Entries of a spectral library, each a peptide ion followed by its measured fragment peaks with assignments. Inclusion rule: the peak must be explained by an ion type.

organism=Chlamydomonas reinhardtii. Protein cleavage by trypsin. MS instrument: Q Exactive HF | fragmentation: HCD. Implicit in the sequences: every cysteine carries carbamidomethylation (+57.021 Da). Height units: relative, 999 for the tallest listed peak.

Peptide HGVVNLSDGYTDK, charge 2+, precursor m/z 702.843
m/z: 110.0716 | I: 999 Imm-H
m/z: 129.1022 | I: 334 y1-H2O+
m/z: 130.0863 | I: 94 y1-NH3+
m/z: 136.0759 | I: 232 Imm-Y
m/z: 147.1129 | I: 237 y1+
m/z: 167.0930 | I: 70 a2+
m/z: 173.1289 | I: 92 int(LS-CO)
m/z: 195.0879 | I: 684 b2+
m/z: 201.1227 | I: 95 int(LS)
m/z: 244.1304 | I: 70 y2-H2O+
m/z: 262.1400 | I: 163 y2+
m/z: 266.1612 | I: 94 a3+
m/z: 276.1455 | I: 225 b3-H2O+
m/z: 294.1555 | I: 392 b3+
m/z: 363.1862 | I: 218 y3+
m/z: 365.2295 | I: 73 a4+
m/z: 393.2218 | I: 142 b4+
m/z: 507.2662 | I: 67 b5+
m/z: 583.2700 | I: 216 y5+
m/z: 620.3436 | I: 66 b6+
m/z: 785.3287 | I: 134 y7+
m/z: 822.3995 | I: 66 b8+
m/z: 1012.4564 | I: 116 y9+
m/z: 1111.5282 | I: 153 y10+
m/z: 1267.6112 | I: 115 y12+
Reliability: 99%

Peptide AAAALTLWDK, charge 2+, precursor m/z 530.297
m/z: 115.0869 | I: 323 a2+
m/z: 129.1015 | I: 73 y1-H2O+
m/z: 130.0863 | I: 45 y1-NH3+
m/z: 143.0814 | I: 383 b2+
m/z: 147.1120 | I: 56 y1+
m/z: 159.0918 | I: 999 Imm-W
m/z: 214.1191 | I: 195 b3+
m/z: 262.1393 | I: 91 y2+
m/z: 448.2205 | I: 86 y3+
m/z: 561.3087 | I: 48 y4+
m/z: 662.3503 | I: 82 y5+
m/z: 775.4266 | I: 114 y6+
m/z: 846.4689 | I: 51 y7+
m/z: 917.5150 | I: 75 y8+
Reliability: 99%